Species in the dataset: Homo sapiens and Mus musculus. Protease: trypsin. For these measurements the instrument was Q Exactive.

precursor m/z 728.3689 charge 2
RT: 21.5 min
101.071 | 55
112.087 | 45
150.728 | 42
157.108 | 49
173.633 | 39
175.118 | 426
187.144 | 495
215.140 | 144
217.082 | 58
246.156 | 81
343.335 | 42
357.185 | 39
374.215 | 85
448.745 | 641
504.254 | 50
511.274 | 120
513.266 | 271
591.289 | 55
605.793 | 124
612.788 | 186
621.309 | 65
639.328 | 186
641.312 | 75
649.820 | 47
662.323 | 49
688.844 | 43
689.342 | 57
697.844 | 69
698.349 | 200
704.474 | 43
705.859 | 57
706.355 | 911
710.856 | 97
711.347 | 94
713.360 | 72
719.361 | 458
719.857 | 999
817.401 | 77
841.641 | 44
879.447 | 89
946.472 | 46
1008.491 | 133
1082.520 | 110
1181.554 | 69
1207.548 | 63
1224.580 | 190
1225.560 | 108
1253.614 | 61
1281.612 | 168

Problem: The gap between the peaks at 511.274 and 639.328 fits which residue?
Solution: Here the gap is 128.054, a match for glutamine (Q) with its residue mass of 128.059.

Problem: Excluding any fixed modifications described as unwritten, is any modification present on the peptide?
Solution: The answer is no.

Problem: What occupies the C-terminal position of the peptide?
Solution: Residue: arginine (R).

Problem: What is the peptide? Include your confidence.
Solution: TLSEETRQHQAR
Assignment confidence: 99%

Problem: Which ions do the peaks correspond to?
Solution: 101.071 [immonium Q], 112.087 [immonium R-NH3], 157.108 [y_1-H2O], 175.118 [y_1], 187.144 [a_2], 215.140 [b_2], 217.082 [SE internal], 246.156 [y_2], 357.185 [y_3-NH3], 374.215 [y_3], 448.745 [y_7 2+], 504.254 [y_8-H2O 2+], 511.274 [y_4], 513.266 [y_8 2+], 605.793 [b_10 2+], 612.788 [y_10-NH3 2+], 621.309 [y_10 2+], 639.328 [y_5], 641.312 [b_11 2+], 719.361 [prec-H2O 2+], 719.857 [prec-NH3 2+], 817.401 [b_7], 879.447 [y_7-NH3], 1008.491 [y_8-NH3], 1082.520 [b_9], 1224.580 [y_10-NH3], 1253.614 [a_11], 1281.612 [b_11]

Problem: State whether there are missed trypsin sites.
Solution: 1, after R7.

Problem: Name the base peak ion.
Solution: Peak m/z 719.857 -> prec-NH3 2+: the whole peptide after loss of ammonia.

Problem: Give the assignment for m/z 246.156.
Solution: m/z 246.156 = y_2; the last 2 residues (AR), charge 1+.